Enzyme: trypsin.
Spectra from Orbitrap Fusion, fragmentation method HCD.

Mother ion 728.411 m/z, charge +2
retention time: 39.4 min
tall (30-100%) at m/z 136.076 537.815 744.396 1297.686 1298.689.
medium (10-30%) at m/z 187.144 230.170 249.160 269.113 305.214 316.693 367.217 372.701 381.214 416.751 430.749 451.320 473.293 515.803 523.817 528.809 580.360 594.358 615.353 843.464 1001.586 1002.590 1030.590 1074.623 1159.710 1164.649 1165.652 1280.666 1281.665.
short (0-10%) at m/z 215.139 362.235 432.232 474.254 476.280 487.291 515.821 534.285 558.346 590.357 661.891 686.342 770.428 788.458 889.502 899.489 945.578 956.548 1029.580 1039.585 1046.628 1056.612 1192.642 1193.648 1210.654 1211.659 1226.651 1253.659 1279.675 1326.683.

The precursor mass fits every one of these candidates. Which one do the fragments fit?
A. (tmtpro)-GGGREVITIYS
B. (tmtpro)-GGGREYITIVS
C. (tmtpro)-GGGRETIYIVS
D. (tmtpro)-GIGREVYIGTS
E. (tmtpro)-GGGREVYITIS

Answer: A
b and y ions that find a matching peak: 9 for A, 3 for B, 4 for C, 1 for D and 4 for E.

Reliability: 0.99
Fragment ions: 136.076 = imm Y | 269.113 = y2 | 305.214 = intact tag | 362.235 = b1 | 372.701 = b5-NH3²⁺ | 381.214 = b5²⁺ | 430.749 = b6²⁺ | 476.280 = b3 | 487.291 = b7²⁺ | 528.809 = b8-H2O²⁺ | 537.815 = b8²⁺ | 594.358 = b9²⁺ | 615.353 = b4-NH3 | 744.396 = b5-NH3 | 843.464 = b6-NH3 | 956.548 = b7-NH3 | 1046.628 = a8 | 1056.612 = b8-H2O | 1074.623 = b8